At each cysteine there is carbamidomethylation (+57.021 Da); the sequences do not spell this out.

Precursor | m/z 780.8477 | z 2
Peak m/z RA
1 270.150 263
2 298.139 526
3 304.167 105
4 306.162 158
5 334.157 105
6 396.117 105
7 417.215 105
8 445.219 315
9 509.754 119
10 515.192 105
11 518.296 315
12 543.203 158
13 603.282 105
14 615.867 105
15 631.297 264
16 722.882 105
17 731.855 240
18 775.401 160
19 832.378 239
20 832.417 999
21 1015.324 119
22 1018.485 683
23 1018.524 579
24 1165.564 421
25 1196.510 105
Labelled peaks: b3-H3PO4 298.14, y2 304.17, internal-FW-CO 306.16, internal-FW 334.16, b3 396.12, y8++ 509.75, y4 518.30, b5-H3PO4 631.30, p-H3PO4++ 731.86, y6 775.40, y7 832.42, y8 1018.49, y9 1165.56
ID: DS(+79.97)LFWGEQTIER - fairly high, 90%
PTMs: phosphorylation on S2
Formula: C66H98N17O25P
Precursor mass error: +9.7 ppm
Share of listed intensity explained: 65%
Cleavages seen: 6 of 11
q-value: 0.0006
Source protein: Uncharacterized protein YccJ (yccJ, P0AB16)
Residues: 61-72
Precursor neutral mass: 1559.681 Da
Order not fixed by the main ion series: D1-L3, E7-Q8, T9-I10, E11-R12

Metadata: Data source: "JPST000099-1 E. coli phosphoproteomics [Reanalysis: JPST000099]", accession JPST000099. The sample under study is from Escherichia coli. Conditions of this sample: extract: phosphopeptide enrichment. Enzyme used for proteolysis: trypsin. Recorded on TripleTOF 5600.